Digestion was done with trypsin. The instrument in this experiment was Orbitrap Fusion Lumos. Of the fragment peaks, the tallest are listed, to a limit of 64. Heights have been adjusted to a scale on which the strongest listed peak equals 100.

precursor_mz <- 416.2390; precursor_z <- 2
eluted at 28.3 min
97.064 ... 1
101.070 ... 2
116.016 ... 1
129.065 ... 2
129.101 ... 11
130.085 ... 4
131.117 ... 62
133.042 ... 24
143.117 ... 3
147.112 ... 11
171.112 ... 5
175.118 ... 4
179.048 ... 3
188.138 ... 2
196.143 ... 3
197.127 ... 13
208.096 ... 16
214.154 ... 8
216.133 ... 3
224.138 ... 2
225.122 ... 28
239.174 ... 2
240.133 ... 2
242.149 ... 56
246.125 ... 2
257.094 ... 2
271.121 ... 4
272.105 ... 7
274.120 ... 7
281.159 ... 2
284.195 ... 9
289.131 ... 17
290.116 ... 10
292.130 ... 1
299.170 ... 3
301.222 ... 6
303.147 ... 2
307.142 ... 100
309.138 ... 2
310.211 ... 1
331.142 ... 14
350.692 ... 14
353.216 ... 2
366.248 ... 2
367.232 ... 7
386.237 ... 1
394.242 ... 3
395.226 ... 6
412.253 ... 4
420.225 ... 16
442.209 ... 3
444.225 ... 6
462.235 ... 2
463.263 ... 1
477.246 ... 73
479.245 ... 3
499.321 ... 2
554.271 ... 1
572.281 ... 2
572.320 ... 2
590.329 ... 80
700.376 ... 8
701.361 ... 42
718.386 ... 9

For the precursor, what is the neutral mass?
Taking the proton mass 1.00728 off the m/z and then multiplying by 2 gives 830.463 Da.

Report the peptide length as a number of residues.
Residues: 7.

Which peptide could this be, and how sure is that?
LQIGLC[+57.0215]K - 0.99

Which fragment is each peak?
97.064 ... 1 [n/a]
101.070 ... 2 [Imm-Q]
116.016 ... 1 [n/a]
129.065 ... 2 [n/a]
129.101 ... 11 [y1-18]
130.085 ... 4 [y1-17]
131.117 ... 62 [n/a]
133.042 ... 24 [Imm-C(cam)]
143.117 ... 3 [internal IG-28]
147.112 ... 11 [y1]
171.112 ... 5 [internal IG]
175.118 ... 4 [n/a]
179.048 ... 3 [n/a]
188.138 ... 2 [n/a]
196.143 ... 3 [n/a]
197.127 ... 13 [n/a]
208.096 ... 16 [n/a]
214.154 ... 8 [a2]
216.133 ... 3 [n/a]
224.138 ... 2 [b2-18]
225.122 ... 28 [b2-17]
239.174 ... 2 [n/a]
240.133 ... 2 [n/a]
242.149 ... 56 [b2]
246.125 ... 2 [internal LC[+57.0215]-28]
257.094 ... 2 [n/a]
271.121 ... 4 [n/a]
272.105 ... 7 [n/a]
274.120 ... 7 [internal LC[+57.0215]]
281.159 ... 2 [n/a]
284.195 ... 9 [internal IGL]
289.131 ... 17 [y2-18]
290.116 ... 10 [y2-17]
292.130 ... 1 [n/a]
299.170 ... 3 [internal QIG]
301.222 ... 6 [n/a]
303.147 ... 2 [n/a]
307.142 ... 100 [y2]
309.138 ... 2 [n/a]
310.211 ... 1 [n/a]
331.142 ... 14 [internal GLC[+57.0215]]
350.692 ... 14 [n/a]
353.216 ... 2 [n/a]
366.248 ... 2 [n/a]
367.232 ... 7 [n/a]
386.237 ... 1 [n/a]
394.242 ... 3 [b4-18]
395.226 ... 6 [b4-17]
412.253 ... 4 [b4]
420.225 ... 16 [y3]
442.209 ... 3 [n/a]
444.225 ... 6 [internal IGLC[+57.0215]]
462.235 ... 2 [n/a]
463.263 ... 1 [n/a]
477.246 ... 73 [y4]
479.245 ... 3 [n/a]
499.321 ... 2 [n/a]
554.271 ... 1 [n/a]
572.281 ... 2 [n/a]
572.320 ... 2 [n/a]
590.329 ... 80 [y5]
700.376 ... 8 [n/a]
701.361 ... 42 [y6-17]
718.386 ... 9 [y6]

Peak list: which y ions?
y1, y2, y3, y4, y5 and y6.

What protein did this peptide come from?
SsrA-binding protein (smpB, A5FEB8), residues 117 to 123.

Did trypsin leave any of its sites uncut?
The peptide contains none.